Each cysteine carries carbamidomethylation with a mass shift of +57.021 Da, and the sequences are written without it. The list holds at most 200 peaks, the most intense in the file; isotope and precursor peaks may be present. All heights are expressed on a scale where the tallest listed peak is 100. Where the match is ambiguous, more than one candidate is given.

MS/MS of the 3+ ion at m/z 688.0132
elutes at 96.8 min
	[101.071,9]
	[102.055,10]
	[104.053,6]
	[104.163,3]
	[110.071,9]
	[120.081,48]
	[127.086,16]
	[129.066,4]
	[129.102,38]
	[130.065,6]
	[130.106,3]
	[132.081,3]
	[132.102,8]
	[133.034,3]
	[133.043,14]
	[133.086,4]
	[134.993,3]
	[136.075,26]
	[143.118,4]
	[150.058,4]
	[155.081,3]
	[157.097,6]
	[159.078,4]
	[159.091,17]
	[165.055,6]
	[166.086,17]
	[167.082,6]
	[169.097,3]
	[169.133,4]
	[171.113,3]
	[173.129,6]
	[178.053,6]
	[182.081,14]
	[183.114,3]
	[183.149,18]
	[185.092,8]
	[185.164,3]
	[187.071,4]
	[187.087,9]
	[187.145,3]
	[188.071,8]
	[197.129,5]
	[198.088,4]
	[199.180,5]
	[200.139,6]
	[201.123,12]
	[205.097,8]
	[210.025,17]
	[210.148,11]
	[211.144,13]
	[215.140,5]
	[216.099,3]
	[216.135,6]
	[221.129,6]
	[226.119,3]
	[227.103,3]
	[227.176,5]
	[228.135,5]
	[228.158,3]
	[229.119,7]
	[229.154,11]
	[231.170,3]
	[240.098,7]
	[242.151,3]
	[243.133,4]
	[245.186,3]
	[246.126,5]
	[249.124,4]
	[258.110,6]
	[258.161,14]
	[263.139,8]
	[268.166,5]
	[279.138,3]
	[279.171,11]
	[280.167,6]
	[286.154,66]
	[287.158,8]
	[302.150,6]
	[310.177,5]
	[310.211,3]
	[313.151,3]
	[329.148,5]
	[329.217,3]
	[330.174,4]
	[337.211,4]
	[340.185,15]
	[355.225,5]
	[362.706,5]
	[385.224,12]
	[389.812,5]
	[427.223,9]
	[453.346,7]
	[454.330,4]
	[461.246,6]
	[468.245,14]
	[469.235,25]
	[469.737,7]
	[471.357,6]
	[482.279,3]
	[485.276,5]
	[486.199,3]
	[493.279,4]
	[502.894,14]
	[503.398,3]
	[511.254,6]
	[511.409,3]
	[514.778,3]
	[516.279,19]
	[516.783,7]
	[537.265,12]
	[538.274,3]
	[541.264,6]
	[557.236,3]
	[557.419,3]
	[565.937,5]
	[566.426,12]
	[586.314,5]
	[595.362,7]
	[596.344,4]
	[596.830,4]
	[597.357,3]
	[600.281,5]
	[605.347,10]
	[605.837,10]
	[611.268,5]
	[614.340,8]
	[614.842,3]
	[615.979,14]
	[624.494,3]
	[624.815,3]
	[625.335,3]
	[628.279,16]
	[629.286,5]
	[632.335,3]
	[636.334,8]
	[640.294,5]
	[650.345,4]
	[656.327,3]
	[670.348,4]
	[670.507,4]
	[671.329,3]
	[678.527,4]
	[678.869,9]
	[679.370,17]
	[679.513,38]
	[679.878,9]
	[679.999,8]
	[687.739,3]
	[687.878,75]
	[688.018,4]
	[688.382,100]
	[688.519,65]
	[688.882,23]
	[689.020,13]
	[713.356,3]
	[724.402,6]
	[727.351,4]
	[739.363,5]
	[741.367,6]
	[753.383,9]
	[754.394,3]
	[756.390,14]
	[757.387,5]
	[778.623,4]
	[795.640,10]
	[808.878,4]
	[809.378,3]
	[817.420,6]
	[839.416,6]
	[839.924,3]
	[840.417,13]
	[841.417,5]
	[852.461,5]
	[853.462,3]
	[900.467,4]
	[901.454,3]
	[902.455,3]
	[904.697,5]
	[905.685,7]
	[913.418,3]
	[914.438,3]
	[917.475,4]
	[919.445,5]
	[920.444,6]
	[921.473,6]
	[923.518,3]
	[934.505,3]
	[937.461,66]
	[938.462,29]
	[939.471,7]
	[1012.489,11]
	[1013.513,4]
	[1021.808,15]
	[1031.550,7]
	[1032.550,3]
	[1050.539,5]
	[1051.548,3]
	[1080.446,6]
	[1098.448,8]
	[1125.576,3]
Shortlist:
* VWVPIEQCLPSLENSKY (99%)
Modified residues: only the fixed ones; Formula: C94H144N22O28S; Theoretical neutral mass: 2061.0241 Da; Intensity explained: 28%; Bonds covered: 14 of 16; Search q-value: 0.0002; Protein: Arginyl-tRNA--protein transferase 1 (ATE1, O95260); Protein positions: 434-450; Organism: Homo sapiens; Observed mass: 2061.018 Da; Order not fixed by the main ion series: V1-W2, N14-S15
Explained peaks: 286.154 is b(2), 937.461 is y(8), 938.462 is y(8) isotope, 136.075 is imm Y, 469.235 is y(8) 2+, 159.091 is imm W, 628.279 is internal PIEQC, 340.185 is internal PIE, 468.245 is internal PIEQ, 258.161 is a(2), 133.043 is imm C(cam), 182.081 is y(1), 840.417 is y(7), 385.224 is b(3), 1012.489 is b(8), 102.055 is imm E, 101.071 is imm Q, 753.383 is y(6), 287.158 is b(2) isotope, 469.737 is y(8) 2+ isotope, 939.471 is y(8) 2nd isotope, 595.362 is b(5), 839.416 is y(14) 2+, 511.254 is y(4), 724.402 is b(6), 541.264 is internal PSLEN, 920.444 is y(8)-NH3, 640.294 is y(5), 310.177 is y(2), 919.445 is y(8)-H2O, 629.286 is internal PIEQC isotope, 852.461 is b(7), 1050.539 is y(9), 841.417 is y(7) isotope, 688.018 is parent 3+, 853.462 is b(7) isotope, 839.924 is y(14) 2+ isotope, 482.279 is b(4), 1051.548 is y(9) isotope, 310.211 is internal VPI, 1125.576 is b(9)

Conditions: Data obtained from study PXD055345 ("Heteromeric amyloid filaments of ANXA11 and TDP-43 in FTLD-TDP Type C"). organism=Homo sapiens. Sample details: material: prefrontal cortex, sarkosyl-insoluble filament extract; clinical group: FTLD-TDP type C; extract: sarkosyl-insoluble, chymotrypsin digest; fraction: 2. Digestion of the proteins employed chymotrypsin. Spectra were recorded on Q Exactive Plus using HCD fragmentation.